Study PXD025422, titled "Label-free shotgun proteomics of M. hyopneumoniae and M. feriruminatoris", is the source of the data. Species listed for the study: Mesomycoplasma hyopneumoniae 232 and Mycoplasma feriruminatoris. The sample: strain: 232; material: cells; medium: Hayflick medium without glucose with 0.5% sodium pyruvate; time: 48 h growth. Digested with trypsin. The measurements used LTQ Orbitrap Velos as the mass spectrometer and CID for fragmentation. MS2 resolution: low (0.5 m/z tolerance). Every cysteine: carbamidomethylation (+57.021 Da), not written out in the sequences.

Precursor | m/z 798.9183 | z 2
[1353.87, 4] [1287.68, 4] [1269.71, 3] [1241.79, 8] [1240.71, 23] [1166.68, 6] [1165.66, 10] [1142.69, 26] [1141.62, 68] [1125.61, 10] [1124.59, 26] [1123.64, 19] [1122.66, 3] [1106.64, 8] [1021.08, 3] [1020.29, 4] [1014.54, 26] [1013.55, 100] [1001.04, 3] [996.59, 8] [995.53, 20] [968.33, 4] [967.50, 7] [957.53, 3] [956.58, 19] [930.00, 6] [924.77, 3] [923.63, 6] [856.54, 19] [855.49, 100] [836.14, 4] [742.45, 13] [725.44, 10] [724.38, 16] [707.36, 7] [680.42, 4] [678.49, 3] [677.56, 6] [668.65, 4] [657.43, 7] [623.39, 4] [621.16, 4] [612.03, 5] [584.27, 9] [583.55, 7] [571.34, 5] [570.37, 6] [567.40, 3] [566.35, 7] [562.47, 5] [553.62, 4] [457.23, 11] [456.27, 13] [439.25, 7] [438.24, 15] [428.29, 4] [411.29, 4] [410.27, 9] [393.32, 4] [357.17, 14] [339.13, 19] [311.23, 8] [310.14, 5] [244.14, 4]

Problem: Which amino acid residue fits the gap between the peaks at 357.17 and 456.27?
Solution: The spacing comes out at 99.10. That corresponds to valine (V), residue mass 99.07.

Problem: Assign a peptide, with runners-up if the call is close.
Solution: ENLVQGTPTSLFYK
Confidence in the match: high, 99%

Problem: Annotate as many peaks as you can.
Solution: 244.14 -> b_2, 310.14 -> y_2, 339.13 -> b_3-H2O, 357.17 -> b_3, 438.24 -> b_4-H2O, 456.27 -> b_4, 457.23 -> y_3, 566.35 -> b_5-H2O, 570.37 -> y_4, 584.27 -> b_5, 623.39 -> b_6-H2O, 657.43 -> y_5, 677.56 -> y_12²⁺, 724.38 -> b_7-H2O, 742.45 -> b_7, 855.49 -> y_7, 856.54 -> y_7 M+1, 956.58 -> y_8, 957.53 -> y_8 M+1, 995.53 -> y_9-H2O, 996.59 -> y_9-H2O M+1, 1013.55 -> y_9, 1014.54 -> y_9 M+1, 1122.66 -> b_11-H2O, 1123.64 -> y_10-H2O or b_11-NH3, 1124.59 -> y_10-NH3, 1125.61 -> y_10-NH3 M+1, 1141.62 -> y_10, 1142.69 -> y_10 M+1, 1240.71 -> y_11, 1241.79 -> y_11 M+1, 1269.71 -> b_12-H2O, 1287.68 -> b_12, 1353.87 -> y_12

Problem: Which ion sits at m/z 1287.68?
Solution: The identity of the m/z 1287.68 peak is b_12: the first 12 residues (ENLVQGTPTSLF), charge 1+.

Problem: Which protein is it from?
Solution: Thioredoxin (trxA, Q600Q8, Mesomycoplasma hyopneumoniae), residues 69 to 82.

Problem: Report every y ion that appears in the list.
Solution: y2, y3, y4, y5, y7, y8, y9, y10, y11 and y12.